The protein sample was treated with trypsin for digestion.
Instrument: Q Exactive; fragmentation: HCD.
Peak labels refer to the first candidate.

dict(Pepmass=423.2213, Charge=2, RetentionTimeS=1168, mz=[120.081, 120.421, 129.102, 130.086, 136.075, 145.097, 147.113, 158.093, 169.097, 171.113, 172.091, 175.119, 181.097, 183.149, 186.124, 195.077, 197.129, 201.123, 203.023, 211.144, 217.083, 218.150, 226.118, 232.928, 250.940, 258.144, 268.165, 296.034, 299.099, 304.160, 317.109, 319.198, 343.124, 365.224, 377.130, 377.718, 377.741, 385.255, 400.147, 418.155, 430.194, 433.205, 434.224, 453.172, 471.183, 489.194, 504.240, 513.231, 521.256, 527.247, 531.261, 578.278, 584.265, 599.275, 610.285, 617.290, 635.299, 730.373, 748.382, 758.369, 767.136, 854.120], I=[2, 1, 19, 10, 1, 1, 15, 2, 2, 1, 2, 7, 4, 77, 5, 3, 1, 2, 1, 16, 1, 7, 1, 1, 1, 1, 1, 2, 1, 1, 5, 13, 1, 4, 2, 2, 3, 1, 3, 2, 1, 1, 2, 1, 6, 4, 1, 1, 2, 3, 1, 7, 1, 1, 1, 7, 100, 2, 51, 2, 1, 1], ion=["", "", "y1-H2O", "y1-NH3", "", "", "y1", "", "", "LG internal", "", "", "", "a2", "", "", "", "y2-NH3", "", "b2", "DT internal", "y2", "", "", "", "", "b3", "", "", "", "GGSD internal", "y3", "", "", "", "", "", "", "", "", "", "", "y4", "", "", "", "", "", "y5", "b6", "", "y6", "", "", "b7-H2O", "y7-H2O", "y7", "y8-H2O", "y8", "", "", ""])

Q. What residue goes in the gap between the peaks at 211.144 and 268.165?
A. Observed 57.021, residue mass 57.021, matched to glycine (G).

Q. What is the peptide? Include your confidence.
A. {"PLGGSDTAK": 0.99}

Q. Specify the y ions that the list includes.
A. y1, y2, y3, y4, y5, y6, y7 and y8.

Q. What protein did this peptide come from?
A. Synaptic vesicle membrane protein VAT-1 homolog (VAT1, Q99536), residues 263 to 271.

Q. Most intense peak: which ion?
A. m/z 635.299, ion y7, the last 7 residues (GGSDTAK), charge 1+.